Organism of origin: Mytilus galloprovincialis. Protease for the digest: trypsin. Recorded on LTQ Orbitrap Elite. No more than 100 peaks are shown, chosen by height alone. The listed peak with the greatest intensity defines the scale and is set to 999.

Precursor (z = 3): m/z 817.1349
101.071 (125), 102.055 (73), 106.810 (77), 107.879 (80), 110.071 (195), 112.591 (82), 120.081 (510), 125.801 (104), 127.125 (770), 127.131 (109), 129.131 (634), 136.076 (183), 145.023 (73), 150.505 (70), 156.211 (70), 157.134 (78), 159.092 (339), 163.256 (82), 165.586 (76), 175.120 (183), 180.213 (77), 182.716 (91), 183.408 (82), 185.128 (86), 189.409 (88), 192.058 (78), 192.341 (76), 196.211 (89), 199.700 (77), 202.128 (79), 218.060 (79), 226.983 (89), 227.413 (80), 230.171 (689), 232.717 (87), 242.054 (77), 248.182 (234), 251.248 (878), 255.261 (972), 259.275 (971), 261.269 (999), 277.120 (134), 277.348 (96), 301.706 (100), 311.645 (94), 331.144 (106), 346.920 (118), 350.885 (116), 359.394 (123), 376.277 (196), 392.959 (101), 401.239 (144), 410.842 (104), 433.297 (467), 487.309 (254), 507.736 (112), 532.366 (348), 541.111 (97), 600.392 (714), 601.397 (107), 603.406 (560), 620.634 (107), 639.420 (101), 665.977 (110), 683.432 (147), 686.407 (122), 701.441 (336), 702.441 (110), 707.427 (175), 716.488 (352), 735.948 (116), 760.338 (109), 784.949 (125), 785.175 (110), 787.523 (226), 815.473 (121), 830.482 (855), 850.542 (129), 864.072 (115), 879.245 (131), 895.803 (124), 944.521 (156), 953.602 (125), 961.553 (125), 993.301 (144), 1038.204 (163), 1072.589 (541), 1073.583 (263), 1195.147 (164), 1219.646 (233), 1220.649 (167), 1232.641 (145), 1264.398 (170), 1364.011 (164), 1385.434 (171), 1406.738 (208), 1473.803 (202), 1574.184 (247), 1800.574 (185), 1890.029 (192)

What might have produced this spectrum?
(tmt)-SGIITENQFIC(cam)GLALAVGK(tmt) (almost certain, 99%)

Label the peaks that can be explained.
101.071 (immonium Q), 102.055 (immonium E), 120.081 (immonium F), 127.125 (tag reporter), 127.131 (tag reporter), 129.131 (tag reporter), 230.171 (cleaved tag), 331.144 (int IC(cam)G), 376.277 (y1), 433.297 (y2), 487.309 (b3), 532.366 (y3), 600.392 (b4), 601.397 (b4+i), 603.406 (y4), 683.432 (b5-H2O), 701.441 (b5), 702.441 (b5+i), 716.488 (y5), 787.523 (y6), 830.482 (b6), 944.521 (b7), 1072.589 (b8), 1219.646 (b9), 1220.649 (b9+i)

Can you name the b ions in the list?
b3, b4, b5, b6, b7, b8 and b9.

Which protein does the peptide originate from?
Uncharacterized protein (MGAL_10B048345, A0A8B6EE40), residues 463 to 481.

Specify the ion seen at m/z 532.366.
At m/z 532.366 the ion is y3, which denotes the last 3 residues (VGK), charge 1+.

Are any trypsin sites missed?
No missed sites.